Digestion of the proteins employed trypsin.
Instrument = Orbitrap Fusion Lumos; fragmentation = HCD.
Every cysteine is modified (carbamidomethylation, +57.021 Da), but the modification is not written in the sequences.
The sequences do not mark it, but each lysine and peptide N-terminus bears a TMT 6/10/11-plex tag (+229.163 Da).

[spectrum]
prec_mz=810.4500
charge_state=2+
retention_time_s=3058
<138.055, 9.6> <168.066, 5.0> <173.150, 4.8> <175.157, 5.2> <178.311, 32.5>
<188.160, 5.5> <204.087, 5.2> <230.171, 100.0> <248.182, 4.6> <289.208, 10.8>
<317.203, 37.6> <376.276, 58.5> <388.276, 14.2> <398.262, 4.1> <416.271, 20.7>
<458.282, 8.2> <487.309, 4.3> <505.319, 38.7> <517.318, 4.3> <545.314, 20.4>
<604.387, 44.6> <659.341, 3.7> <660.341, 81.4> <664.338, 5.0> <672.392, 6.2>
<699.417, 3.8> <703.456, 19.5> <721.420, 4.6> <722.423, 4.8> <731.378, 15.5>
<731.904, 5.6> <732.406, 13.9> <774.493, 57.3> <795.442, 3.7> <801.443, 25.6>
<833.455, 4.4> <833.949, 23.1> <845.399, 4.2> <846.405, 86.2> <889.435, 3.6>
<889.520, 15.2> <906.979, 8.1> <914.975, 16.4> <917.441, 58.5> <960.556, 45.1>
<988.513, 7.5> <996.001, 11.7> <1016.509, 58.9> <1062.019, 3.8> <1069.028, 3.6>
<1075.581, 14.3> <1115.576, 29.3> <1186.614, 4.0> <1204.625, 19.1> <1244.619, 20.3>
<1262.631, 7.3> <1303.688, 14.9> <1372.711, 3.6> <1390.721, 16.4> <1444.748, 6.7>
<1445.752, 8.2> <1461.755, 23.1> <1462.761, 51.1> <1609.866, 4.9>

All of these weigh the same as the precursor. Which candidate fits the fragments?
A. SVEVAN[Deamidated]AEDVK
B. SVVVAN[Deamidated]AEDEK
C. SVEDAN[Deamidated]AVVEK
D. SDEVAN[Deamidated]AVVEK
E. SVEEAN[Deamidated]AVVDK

C
Matched b and y ions stand at 8 for A, 8 for B, 20 for C, 16 for D and 8 for E.

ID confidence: 0.99
Interpreted peaks:
m/z 230.17: tag ion
m/z 289.21: a1
m/z 317.20: b1
m/z 376.28: y1
m/z 388.28: a2
m/z 398.26: b2-H2O
m/z 416.27: b2
m/z 487.31: y2-H2O
m/z 505.32: y2
m/z 517.32: a3
m/z 545.31: b3
m/z 604.39: y3
m/z 660.34: b4
m/z 703.46: y4
m/z 731.38: b5
m/z 774.49: y5
m/z 801.44: precursor-H2O 2+
m/z 846.41: b6
m/z 889.52: y6
m/z 917.44: b7
m/z 960.56: y7
m/z 988.51: a8
m/z 1016.51: b8
m/z 1075.58: y8
m/z 1115.58: b9
m/z 1186.61: y9-H2O
m/z 1204.63: y9
m/z 1244.62: b10
m/z 1303.69: y10